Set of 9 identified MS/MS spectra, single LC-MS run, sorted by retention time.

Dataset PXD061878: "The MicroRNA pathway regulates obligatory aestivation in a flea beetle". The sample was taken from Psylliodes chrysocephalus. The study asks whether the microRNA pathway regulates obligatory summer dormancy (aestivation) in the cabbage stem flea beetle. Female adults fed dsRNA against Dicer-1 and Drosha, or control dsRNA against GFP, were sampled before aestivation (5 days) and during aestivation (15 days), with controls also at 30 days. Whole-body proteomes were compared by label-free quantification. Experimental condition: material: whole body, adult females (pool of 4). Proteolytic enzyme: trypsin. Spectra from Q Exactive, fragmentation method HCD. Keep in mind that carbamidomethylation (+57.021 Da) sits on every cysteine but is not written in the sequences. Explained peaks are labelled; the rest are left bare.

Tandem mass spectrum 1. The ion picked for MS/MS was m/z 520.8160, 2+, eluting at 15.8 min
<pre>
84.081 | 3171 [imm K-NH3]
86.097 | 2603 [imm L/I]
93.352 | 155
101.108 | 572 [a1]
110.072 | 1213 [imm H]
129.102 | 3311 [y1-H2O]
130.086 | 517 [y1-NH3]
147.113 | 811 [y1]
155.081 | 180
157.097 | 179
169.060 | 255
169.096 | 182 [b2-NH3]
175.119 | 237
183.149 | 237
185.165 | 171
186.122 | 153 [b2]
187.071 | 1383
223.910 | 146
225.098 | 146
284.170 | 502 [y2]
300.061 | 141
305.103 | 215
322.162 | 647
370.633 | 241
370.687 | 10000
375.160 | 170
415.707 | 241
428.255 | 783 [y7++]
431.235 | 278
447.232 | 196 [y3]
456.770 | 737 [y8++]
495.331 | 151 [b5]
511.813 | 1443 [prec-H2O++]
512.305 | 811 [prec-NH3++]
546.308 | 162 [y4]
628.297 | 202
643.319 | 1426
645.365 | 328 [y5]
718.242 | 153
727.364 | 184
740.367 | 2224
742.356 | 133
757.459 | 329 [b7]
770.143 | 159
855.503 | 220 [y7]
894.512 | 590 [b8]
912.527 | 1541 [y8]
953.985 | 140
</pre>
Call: KGPLVVYHK
Match probability: 0.99
Matched intensity: 51% | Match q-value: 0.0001 | Measured neutral mass: 1039.617 Da

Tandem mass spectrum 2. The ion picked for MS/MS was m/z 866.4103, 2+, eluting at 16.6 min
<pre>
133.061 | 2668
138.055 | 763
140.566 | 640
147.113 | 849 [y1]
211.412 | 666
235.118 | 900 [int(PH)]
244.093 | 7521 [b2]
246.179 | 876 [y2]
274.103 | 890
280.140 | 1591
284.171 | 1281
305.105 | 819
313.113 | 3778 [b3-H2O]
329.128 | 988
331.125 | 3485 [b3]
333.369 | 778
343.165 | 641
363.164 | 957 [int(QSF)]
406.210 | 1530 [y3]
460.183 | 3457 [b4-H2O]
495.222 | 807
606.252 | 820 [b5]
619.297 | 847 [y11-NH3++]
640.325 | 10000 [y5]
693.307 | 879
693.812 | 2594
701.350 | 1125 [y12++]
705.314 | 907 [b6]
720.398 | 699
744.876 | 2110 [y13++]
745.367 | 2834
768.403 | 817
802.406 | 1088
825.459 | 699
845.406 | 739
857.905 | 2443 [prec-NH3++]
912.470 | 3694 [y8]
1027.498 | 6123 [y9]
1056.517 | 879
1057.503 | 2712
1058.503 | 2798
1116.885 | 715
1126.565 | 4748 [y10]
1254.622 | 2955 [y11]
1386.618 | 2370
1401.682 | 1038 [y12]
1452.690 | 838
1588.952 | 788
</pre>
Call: DQSFQVDSGKPHCVK
Match probability: 0.99
Matched intensity: 64% | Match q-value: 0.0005 | Measured neutral mass: 1730.806 Da

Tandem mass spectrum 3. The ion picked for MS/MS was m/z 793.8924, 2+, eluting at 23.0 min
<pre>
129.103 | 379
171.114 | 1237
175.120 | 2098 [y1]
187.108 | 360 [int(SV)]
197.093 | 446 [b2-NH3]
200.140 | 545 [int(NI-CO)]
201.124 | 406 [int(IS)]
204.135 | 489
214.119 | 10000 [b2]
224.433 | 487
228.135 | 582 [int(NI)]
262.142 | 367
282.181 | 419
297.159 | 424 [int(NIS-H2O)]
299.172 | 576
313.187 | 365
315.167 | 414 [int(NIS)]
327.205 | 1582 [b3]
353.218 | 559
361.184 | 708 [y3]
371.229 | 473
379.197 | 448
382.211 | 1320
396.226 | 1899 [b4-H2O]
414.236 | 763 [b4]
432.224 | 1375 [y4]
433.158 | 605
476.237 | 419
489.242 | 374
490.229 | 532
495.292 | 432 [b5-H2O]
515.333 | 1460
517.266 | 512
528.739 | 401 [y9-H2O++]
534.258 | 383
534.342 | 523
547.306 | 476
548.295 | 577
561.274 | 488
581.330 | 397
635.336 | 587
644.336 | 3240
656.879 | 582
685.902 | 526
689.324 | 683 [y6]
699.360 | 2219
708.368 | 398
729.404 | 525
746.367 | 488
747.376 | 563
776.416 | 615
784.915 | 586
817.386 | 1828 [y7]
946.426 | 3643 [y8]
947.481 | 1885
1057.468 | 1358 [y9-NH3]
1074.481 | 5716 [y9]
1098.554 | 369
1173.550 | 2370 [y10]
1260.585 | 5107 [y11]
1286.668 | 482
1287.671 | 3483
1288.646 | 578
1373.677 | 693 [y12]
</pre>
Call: VNISVQEQQEAADR
Match probability: 0.99
Matched intensity: 59% | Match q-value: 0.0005 | Measured neutral mass: 1585.770 Da
Likely also present: VAQPGSVTVAASPSEGK, 2+, precursor 792.92. Ions: b2 171.11, y2 204.14, b3 299.17, y5 517.27, y8 746.37, y14 1286.67

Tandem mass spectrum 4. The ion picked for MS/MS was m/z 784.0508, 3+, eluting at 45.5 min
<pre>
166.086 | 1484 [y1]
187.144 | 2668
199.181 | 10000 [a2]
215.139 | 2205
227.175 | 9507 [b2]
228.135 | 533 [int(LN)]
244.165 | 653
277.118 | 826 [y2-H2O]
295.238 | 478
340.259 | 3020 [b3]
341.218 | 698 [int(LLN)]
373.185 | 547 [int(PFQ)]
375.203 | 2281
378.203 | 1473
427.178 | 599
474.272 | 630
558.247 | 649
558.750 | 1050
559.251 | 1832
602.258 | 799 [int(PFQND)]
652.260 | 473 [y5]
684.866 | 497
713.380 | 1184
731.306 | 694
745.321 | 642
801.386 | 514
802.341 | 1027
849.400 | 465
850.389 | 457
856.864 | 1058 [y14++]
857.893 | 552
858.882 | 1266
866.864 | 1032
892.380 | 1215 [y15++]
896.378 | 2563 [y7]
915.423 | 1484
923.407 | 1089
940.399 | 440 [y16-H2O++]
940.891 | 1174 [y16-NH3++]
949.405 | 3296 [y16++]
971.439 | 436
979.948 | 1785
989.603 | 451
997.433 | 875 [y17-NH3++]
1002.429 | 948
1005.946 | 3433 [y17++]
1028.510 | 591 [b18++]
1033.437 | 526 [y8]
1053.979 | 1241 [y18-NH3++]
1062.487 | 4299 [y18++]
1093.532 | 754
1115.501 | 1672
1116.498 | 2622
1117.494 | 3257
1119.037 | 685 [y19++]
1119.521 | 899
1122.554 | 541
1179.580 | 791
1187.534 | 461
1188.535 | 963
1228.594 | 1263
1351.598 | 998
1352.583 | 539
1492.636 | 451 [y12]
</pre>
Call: ILLLNAGYGHQHHPFQNDEF
Match probability: 0.99
Matched intensity: 53% | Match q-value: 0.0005 | Measured neutral mass: 2349.131 Da

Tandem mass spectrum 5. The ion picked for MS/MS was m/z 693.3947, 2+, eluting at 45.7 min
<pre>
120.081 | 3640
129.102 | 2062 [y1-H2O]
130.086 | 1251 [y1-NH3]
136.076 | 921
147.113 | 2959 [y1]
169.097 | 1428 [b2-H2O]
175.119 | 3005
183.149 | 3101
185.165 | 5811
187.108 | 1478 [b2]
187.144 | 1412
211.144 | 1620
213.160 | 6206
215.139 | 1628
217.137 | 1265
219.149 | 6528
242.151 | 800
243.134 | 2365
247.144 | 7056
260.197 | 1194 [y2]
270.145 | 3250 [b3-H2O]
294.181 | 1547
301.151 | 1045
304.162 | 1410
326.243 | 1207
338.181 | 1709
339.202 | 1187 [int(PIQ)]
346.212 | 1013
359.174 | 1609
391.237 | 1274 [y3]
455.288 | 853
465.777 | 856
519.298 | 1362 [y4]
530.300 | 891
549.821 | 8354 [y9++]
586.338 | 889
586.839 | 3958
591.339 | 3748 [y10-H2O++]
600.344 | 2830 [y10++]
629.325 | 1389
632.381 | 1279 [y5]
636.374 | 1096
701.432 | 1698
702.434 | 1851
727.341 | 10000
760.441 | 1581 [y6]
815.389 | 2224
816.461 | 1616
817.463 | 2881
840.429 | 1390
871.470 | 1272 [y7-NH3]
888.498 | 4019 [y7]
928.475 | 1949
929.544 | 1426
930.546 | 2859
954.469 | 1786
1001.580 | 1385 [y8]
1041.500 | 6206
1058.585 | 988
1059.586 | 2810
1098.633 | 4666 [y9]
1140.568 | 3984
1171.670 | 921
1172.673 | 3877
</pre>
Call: VSTPIQQIQMIK
Match probability: 0.99
Matched intensity: 29% | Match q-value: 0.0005 | Measured neutral mass: 1384.775 Da
Likely also present: LVLELDGELVKR, 2+, precursor 692.41. Ions: y1 175.12, b2 213.16, b3 326.24, b4 455.29, y6 701.43, y7 816.46, y8 929.54, y9 1058.59, y10 1171.67

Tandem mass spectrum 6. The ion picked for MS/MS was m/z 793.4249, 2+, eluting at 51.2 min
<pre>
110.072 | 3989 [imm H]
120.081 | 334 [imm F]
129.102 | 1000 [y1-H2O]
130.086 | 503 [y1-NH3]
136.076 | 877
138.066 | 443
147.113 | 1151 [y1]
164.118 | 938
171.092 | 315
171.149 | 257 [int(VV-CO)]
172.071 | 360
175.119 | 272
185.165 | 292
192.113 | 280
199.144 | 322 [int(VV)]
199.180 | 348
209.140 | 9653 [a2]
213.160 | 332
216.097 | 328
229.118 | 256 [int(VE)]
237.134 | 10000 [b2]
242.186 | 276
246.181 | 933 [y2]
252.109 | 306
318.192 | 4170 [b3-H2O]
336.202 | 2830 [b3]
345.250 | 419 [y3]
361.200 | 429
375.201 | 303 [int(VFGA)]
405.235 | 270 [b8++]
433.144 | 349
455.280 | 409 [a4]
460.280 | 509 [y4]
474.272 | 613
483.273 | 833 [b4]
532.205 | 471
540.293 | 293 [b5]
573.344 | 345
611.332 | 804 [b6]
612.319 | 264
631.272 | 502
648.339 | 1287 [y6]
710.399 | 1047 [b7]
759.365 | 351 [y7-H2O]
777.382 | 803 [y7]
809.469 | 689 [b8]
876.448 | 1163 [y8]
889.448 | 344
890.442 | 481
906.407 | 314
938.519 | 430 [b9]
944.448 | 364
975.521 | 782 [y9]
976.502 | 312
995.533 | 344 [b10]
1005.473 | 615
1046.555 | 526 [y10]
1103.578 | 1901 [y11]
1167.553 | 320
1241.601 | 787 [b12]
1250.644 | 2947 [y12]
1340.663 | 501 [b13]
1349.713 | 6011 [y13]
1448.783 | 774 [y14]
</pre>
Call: HVVFGAVVEGMDVVK
Match probability: 0.99
Matched intensity: 84% | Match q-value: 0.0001 | Measured neutral mass: 1584.835 Da

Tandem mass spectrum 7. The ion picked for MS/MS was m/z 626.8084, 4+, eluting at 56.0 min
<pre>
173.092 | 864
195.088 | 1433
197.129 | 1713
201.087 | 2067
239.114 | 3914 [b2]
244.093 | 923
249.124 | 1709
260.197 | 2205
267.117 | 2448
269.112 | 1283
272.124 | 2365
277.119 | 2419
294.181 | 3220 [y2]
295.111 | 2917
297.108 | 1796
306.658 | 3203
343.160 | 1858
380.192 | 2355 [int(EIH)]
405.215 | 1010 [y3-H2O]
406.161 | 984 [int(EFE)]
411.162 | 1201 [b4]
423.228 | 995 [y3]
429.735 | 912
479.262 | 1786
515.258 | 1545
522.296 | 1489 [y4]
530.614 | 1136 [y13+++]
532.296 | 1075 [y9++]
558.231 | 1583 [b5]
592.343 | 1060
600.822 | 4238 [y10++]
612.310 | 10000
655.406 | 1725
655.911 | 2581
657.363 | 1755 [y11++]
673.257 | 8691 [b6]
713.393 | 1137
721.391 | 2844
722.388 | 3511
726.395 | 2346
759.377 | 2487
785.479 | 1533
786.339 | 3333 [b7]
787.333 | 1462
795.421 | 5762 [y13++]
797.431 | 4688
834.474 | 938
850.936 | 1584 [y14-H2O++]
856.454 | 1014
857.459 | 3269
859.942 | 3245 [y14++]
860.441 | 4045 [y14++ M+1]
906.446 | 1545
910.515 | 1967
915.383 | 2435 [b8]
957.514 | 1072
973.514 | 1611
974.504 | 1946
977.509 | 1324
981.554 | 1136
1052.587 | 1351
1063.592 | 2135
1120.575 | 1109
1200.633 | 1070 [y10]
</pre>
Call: THGDFDLEFEIHGLENKVEFK
Match probability: 0.99
Matched intensity: 38% | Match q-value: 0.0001 | Measured neutral mass: 2503.204 Da
Likely also present: AEAAIAYFLQR, 2+, precursor 626.84. Ions: b2 201.09, b3 272.12, b4 343.16, y5 726.40, y6 797.43, y7 910.52, y8 981.55, y9 1052.59

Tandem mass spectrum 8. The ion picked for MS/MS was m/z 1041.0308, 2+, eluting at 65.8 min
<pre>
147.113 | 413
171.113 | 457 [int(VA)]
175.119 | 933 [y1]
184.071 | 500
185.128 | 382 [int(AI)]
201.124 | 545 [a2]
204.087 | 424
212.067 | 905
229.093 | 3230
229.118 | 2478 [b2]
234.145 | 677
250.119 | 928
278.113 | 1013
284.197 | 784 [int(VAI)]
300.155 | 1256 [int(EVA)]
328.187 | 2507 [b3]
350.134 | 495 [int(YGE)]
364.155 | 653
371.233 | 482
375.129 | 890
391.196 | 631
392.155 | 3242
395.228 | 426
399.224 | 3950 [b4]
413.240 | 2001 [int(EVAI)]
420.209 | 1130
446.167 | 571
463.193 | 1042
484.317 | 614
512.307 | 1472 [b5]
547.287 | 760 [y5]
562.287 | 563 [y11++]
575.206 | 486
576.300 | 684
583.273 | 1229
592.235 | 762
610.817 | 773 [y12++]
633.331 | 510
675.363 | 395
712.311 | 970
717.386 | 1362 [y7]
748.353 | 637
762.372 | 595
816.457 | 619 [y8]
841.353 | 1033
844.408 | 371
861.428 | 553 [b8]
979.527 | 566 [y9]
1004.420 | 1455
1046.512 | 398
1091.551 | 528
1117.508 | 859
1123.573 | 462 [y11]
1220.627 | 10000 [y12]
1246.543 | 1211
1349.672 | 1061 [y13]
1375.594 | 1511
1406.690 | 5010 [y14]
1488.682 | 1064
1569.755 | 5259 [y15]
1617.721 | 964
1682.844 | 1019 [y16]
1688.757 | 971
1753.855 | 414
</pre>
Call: VEVAIYGEPGSYVGLSGIDR
Match probability: 0.99
Matched intensity: 57% | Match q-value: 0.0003 | Measured neutral mass: 2080.047 Da
Likely also present: NNYAELEELYEEYGESK, 2+, precursor 1040.46. Ions: y1 147.11, b2 229.09, y2 234.15, b3 392.16, y4 420.21, b4 463.19, y5 583.27, b5 592.24, y6 712.31, y7 841.35, y8 1004.42, y9 1117.51, y10 1246.54, y11 1375.59, y12 1488.68, y13 1617.72, y14 1688.76

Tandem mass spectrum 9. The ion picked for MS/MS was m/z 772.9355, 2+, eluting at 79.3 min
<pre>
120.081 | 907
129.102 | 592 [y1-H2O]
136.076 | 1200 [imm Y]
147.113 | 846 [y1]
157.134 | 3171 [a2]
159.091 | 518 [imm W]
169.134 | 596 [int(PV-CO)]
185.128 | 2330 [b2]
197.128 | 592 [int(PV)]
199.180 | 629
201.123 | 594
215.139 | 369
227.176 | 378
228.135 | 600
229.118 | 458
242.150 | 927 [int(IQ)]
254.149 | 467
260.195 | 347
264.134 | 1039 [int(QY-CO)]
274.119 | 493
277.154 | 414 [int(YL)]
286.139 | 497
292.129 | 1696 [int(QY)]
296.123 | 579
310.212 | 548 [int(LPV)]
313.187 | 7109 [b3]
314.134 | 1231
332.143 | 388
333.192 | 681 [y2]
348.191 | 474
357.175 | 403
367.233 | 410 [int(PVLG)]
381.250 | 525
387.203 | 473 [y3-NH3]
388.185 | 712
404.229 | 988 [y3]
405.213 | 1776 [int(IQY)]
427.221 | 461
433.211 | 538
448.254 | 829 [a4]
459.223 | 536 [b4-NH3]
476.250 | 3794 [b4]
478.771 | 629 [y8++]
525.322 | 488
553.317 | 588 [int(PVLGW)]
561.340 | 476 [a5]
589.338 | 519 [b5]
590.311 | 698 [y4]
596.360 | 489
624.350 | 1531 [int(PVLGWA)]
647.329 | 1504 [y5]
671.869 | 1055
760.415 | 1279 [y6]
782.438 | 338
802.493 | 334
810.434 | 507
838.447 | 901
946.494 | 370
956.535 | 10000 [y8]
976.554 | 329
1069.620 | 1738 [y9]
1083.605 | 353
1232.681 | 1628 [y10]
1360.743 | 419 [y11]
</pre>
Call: AIQYLPVLGWAWK
Match probability: 0.99
Matched intensity: 76% | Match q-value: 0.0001 | Measured neutral mass: 1543.856 Da